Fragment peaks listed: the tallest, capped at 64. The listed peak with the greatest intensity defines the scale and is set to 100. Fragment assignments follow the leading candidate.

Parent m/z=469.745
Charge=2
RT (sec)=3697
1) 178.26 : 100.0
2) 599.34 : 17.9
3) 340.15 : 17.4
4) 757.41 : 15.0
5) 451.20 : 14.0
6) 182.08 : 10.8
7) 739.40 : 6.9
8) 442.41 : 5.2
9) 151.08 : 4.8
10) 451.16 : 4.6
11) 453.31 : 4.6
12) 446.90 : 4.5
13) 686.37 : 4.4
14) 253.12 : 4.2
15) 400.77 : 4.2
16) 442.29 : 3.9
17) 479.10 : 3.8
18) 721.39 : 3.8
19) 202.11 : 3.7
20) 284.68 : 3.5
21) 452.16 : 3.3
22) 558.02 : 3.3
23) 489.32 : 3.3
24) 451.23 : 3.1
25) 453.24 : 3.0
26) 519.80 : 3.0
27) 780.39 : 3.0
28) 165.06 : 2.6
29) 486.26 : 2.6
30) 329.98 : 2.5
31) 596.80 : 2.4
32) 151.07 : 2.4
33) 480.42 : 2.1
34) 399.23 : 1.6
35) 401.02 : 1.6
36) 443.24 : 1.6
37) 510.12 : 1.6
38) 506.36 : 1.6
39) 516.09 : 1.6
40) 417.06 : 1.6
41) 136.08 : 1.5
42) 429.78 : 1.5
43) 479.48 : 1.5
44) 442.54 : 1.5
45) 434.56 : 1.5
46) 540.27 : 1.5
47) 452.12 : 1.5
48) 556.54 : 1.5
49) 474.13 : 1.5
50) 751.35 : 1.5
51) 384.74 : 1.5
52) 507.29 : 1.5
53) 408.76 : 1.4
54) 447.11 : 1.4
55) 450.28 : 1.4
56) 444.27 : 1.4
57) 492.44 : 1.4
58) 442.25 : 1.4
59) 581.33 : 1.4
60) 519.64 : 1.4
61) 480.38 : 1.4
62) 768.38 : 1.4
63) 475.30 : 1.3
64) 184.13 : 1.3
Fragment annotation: y1+ +Y 182.08; y2+ +A 253.12; y3+ +S 340.15; y4+ +L 453.24; y5+ +S 540.27; y7+ +ID 768.38; b4+ 399.23; b5+ +S 486.26; b6+ +L 599.34; b7+ +S 686.37; b8+ +A 757.41; b6-H2O+ 581.33; b8-H2O+ 739.40; imm Y 136.08
Proposed peptide: AVIDSLSAY [85%] / DAVLSLSAY [10%]
The evidence is split between these peptides.
Chemical formula: C42H67N9O15
Cleavages seen: 6 of 8
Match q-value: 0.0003
From protein: Protein transport protein Sec24A (SEC24A, O95486)
Position in protein: 870-878
Neutral mass: 937.475 Da
Stretches of unproven order: A1-V2, I3-D4

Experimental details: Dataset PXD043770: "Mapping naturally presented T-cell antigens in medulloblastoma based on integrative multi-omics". The sample derives from Homo sapiens. Recorded for this sample: material: brain tumor tissue; clinical group: medulloblastoma; extract: HLA class I immunoprecipitation (W6/32). Digestion enzyme: none used. The mass spectrometer used was Orbitrap Fusion Lumos, with CID as the fragmentation method.